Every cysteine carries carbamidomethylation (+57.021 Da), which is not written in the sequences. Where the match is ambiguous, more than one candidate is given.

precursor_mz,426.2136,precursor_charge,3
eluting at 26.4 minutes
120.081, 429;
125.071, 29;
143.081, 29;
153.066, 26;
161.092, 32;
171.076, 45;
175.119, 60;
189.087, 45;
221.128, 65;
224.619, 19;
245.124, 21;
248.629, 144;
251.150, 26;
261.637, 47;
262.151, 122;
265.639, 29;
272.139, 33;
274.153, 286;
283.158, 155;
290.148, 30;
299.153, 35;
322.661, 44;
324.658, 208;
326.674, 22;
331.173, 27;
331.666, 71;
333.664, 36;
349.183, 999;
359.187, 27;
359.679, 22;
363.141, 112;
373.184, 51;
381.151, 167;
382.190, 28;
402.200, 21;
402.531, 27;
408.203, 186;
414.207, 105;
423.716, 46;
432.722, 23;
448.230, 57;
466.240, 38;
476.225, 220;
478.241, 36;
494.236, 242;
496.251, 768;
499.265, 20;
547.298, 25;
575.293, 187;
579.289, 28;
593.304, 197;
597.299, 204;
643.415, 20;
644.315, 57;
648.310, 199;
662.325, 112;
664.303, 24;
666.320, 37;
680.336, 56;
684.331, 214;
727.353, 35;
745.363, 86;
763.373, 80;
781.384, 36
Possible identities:
1. ENHLVSTFSSR, very high
Chemical formula: C54H85N17O19
Mass error: -1.4 ppm
Intensity explained: 71%
Bond coverage: 8 of 10
Measured neutral mass: 1275.619 Da
Identified fragments:
* 120.081 = Imm-F
* 161.092 = internal ST-CO
* 171.076 = internal ST-H2O
* 175.119 = y1
* 189.087 = internal ST
* 245.124 = y2-NH3
* 248.629 = y4++
* 251.150 = internal HL
* 262.151 = y2
* 290.148 = y5-H2O++
* 299.153 = y5++
* 331.173 = y3-H2O
* 331.666 = b6-H2O++
* 333.664 = y6-H2O++
* 349.183 = y3
* 363.141 = b3-H2O
* 381.151 = b3
* 382.190 = b7-H2O++
* 466.240 = a4
* 476.225 = b4-H2O
* 478.241 = y4-H2O
* 494.236 = b4
* 496.251 = y4
* 575.293 = b5-H2O
* 579.289 = y5-H2O
* 593.304 = b5
* 597.299 = y5
* 662.325 = b6-H2O
* 666.320 = y6-H2O
* 680.336 = b6
* 684.331 = y6
* 763.373 = b7-H2O
* 781.384 = b7

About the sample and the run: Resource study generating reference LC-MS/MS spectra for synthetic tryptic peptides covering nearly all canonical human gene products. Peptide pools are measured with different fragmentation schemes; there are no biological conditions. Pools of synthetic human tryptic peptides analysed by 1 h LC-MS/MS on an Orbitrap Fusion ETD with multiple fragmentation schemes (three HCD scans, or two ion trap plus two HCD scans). Conditions of this sample: run type: standard. The fragmentation method was HCD. Source: synthetic peptides.